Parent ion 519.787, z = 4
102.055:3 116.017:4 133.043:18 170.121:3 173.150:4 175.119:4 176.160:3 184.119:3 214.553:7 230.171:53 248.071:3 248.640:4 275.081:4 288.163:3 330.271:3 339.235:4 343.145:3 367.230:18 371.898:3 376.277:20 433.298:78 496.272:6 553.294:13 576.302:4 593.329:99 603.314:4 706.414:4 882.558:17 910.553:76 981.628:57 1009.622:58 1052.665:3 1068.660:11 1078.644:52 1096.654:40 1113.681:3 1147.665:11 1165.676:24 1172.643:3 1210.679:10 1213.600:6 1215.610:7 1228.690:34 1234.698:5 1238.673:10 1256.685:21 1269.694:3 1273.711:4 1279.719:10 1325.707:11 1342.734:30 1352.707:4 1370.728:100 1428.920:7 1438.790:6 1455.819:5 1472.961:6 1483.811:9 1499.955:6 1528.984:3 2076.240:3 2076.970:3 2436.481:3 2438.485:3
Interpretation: [+229.1629]-HEGK[+229.1629]VSC[+57.0215]NIC[+57.0215]GK[+229.1629]
P(correct): 0.99
Lower-ranked matches: none in contention
Calculated mass: 2075.1225 Da | Share of listed intensity explained: 83% | Bond coverage: 11 of 11 | Protein: Vascular endothelial zinc finger 1 (VEZF1, Q14119) | Protein positions: 283-294 | Observed mass: 2075.119 Da | Residues the ladder does not order: none
Ions assigned:
mz,ion
1370.728,b8+
593.329,y3+
433.298,y2+
910.553,b4+
1009.622,b5+
981.628,a5+
230.171,whole tag
1078.644,b6-H2O+
1096.654,b6+
1228.690,a7+
1342.734,a8+
1256.685,b7+
376.277,y1+
367.230,b1+
133.043,C(cam) immonium
882.558,a4+
553.294,b3+
1068.660,a6+
1238.673,b7-H2O+
1483.811,b9+
496.272,b2+
1455.819,a9+
248.640,b2++
339.235,a1+
706.414,y4+
275.081,int C[+57.0215]N
576.302,y3-NH3+
1352.707,b8-H2O+
102.055,E immonium
184.119,b1++
248.071,int SC[+57.0215]

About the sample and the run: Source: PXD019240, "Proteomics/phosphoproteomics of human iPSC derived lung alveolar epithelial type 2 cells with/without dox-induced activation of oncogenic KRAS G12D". Sample source (organism): Homo sapiens. The digesting enzyme was trypsin. Tandem mass spectra were obtained on Q Exactive HF-X. Where isotope peaks gave a fragment's charge, it was converted to its singly charged m/z.